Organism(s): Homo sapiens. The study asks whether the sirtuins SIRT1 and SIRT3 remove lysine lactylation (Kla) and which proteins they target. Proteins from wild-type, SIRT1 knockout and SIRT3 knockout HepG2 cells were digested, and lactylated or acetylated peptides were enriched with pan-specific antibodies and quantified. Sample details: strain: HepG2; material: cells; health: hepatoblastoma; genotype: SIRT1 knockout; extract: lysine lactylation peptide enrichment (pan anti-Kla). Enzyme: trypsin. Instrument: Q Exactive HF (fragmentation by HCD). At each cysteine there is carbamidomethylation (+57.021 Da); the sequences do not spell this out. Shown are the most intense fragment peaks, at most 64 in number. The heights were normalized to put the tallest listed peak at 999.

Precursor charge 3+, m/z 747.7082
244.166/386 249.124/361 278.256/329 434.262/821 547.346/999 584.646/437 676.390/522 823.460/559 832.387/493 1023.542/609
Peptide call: GIVDQSQQAYQEAFEISK[Lactyl]K (0.35); something else (0.65)
Ion assignments:
* 434.262 = y_3
* 547.346 = y_4
* 676.390 = y_5
* 823.460 = y_6
* 1023.542 = y_8